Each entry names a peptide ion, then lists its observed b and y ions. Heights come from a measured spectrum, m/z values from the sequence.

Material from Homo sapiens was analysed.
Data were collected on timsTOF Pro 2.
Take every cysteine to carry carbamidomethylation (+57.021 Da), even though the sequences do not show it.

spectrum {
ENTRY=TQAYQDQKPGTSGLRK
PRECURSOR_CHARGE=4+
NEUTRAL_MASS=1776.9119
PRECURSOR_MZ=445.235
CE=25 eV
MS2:
473.319/1.000 (y4)
593.831/0.948 (y11 2+)
408.240/0.867 (y8 2+)
815.473/0.814 (y8)
657.860/0.769 (y12 2+)
280.679/0.647 (y5 2+)
560.352/0.514 (y5)
416.298/0.500 (y3)
472.288/0.465 (y9 2+)
609.791/0.461 (b11 2+)
718.421/0.461 (y7)
738.360/0.458 (b14 2+)
536.317/0.451 (y10 2+)
774.910/0.448 (y14 2+)
230.114/0.416 (b2)
661.399/0.381 (y6)
482.230/0.378 (b8 2+)
301.151/0.259 (b3)
1071.627/0.245 (y10)
739.392/0.241 (y13 2+)
943.568/0.234 (y9)
464.214/0.231 (b4)
303.214/0.206 (y2)
}

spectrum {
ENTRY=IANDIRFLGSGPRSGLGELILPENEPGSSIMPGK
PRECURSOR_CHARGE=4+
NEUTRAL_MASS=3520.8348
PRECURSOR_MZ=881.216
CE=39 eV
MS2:
437.229/1.000 (y9 2+)
977.529/0.836 (b19 2+)
1090.613/0.833 (b21 2+)
1342.631/0.809 (y13)
671.819/0.689 (y13 2+)
301.187/0.681 (y3)
873.450/0.673 (y9)
1034.071/0.633 (b20 2+)
204.134/0.605 (y2)
1203.661/0.570 (b23 2+)
1002.492/0.486 (y10)
432.228/0.482 (y4)
728.361/0.466 (y14 2+)
856.466/0.438 (b17 2+)
920.987/0.347 (b18 2+)
719.376/0.343 (y7)
1325.203/0.283 (b25 2+)
1116.535/0.251 (y11)
632.344/0.247 (y6)
1455.715/0.247 (y14)
776.397/0.231 (y8)
1144.611/0.219 (b11)
1260.682/0.195 (b24 2+)
1261.650/0.195 (y25 2+)
545.312/0.108 (y5)
}

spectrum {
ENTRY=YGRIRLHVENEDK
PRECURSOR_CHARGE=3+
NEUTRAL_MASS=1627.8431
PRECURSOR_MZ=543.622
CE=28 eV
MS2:
684.363/1.000 (b11 2+)
741.876/0.517 (b12 2+)
448.764/0.286 (b7 2+)
896.521/0.256 (b7)
262.140/0.246 (y2)
733.336/0.231 (y6)
626.836/0.223 (y10 2+)
619.841/0.221 (b10 2+)
498.299/0.204 (b8 2+)
634.268/0.166 (y5)
562.820/0.149 (b9 2+)
377.193/0.145 (b3)
870.395/0.141 (y7)
505.225/0.113 (y4)
}

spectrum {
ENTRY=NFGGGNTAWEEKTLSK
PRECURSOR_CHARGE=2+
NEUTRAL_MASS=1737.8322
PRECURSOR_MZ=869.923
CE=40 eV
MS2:
234.145/1.000 (y2)
705.414/0.656 (y6)
648.274/0.582 (b7)
719.311/0.459 (b8)
1020.536/0.353 (y8)
1477.728/0.221 (y14)
}

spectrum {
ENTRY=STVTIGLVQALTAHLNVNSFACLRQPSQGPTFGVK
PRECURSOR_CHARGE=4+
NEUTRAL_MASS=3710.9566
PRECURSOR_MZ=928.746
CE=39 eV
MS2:
896.962/1.000 (y16 2+)
502.287/0.922 (b5)
771.461/0.896 (b8)
672.393/0.887 (b7)
997.499/0.852 (y18 2+)
920.484/0.826 (y9)
899.520/0.756 (b9)
1264.645/0.756 (y23 2+)
1104.055/0.678 (y20 2+)
1229.126/0.652 (y22 2+)
1160.597/0.626 (y21 2+)
559.309/0.530 (b6)
1315.169/0.530 (y24 2+)
389.203/0.504 (b4)
753.438/0.348 (b15 2+)
1069.584/0.235 (b21 2+)
960.531/0.200 (b19 2+)
970.557/0.174 (b10)
1145.595/0.087 (y11)
}

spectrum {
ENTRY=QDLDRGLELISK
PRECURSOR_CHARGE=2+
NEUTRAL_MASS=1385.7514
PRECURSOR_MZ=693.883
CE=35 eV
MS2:
347.229/1.000 (y3)
759.461/0.916 (y7)
234.145/0.908 (y2)
589.356/0.891 (y5)
472.204/0.815 (b4)
1153.621/0.773 (b10)
460.313/0.672 (y4)
1240.653/0.672 (b11)
1258.700/0.639 (y11)
915.562/0.630 (y8)
1143.673/0.605 (y10)
628.305/0.546 (b5)
1040.537/0.496 (b9)
798.410/0.471 (b7)
927.453/0.168 (b8)
}